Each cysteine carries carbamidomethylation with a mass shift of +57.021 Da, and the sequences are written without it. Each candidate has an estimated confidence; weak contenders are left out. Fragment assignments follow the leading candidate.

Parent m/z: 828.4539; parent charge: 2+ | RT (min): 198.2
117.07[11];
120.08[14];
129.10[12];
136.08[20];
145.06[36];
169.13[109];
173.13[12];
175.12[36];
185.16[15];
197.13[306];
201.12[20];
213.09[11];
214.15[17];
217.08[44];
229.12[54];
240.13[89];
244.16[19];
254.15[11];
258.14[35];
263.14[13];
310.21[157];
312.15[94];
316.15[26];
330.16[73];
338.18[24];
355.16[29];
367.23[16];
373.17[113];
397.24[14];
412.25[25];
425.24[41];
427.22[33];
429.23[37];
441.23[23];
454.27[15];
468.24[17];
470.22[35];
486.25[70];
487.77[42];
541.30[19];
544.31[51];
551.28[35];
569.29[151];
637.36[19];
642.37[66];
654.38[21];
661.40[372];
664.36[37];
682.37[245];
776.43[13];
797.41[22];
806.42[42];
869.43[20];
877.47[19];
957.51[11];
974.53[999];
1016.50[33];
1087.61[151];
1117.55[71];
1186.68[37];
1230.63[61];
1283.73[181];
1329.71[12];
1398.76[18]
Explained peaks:
y1	175.12
y2	338.18
y5	661.40
y6	776.43
y7	877.47
y8	974.53
y8^2+	487.77
y9	1087.61
y9^2+	544.31
y10	1186.68
y11	1283.73
y11^2+	642.37
y12	1398.76
b2	145.06
b3	258.14
b4	373.17
b5	470.22
b6	569.29
b7	682.37
y8-17	957.51
b3-18	240.13
b4-18	355.16
b6-18	551.28
b7-18	664.36
a2	117.07
a6	541.30
a7	654.38
internal-PV-28	169.13
internal-SL-28	173.13
internal-PV	197.13
internal-SL	201.12
internal-DP	213.09
internal-TD	217.08
internal-LD	229.12
internal-PVI	310.21
internal-DPV	312.15
internal-SLD	316.15
internal-LDPV	425.24
internal-IPTD	427.22
internal-PTDPLI	637.36
Imm-Y	136.08
Best hit: GSLDPVIPTDPLIYR (firm, 99%)
Mods: none; Formula: C76H122N18O23; Mass error: +0.1 ppm; Intensity explained: 85%; Bond coverage: 11 of 14; Neutral mass: 1654.893 Da

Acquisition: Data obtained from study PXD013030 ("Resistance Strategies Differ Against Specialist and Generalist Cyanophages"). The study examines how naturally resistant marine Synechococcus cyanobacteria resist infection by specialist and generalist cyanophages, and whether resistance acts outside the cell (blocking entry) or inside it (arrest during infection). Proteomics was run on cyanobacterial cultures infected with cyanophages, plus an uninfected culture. Conditions of this sample: organism: Synechococcus; treatment: cyanophage infection. The peptides result from digestion with trypsin. The peptide ions were fragmented by HCD; the mass spectrometer was Q Exactive.